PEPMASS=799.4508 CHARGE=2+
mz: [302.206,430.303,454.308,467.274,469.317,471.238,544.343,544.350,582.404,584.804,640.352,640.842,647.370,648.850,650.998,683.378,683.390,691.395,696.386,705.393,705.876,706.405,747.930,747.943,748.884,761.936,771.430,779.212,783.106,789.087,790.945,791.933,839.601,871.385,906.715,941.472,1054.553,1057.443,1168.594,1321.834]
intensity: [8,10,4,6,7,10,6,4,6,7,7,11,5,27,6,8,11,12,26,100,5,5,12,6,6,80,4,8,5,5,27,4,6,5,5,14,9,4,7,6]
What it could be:
  LAIRNDEELNKLLG	99%
Calculated mass: 1596.8835 Da
Explained intensity: 68%
Bond coverage: 8 of 13
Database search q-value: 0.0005
Fragment ions: 302.206 y3 | 430.303 y4 | 454.308 b4 | 471.238 b8^2 | 544.343 y5 | 584.804 b10^2 | 648.850 b11^2 | 683.378 b6 | 696.386 b12-18^2 | 705.393 b12^2 | 761.936 b13^2 | 790.945 p-17^2 | 941.472 b8 | 1054.553 b9 | 1168.594 b10

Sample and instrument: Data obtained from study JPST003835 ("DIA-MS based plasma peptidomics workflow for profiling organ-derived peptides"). The sample comes from Mus musculus. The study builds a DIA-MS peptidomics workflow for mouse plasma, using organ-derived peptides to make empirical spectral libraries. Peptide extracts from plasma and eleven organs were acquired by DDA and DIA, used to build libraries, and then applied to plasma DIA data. Recorded for this sample: material: kidney; extract: endogenous peptide extract. Enzyme: none (no digestion step). The measurements were made on timsTOF HT.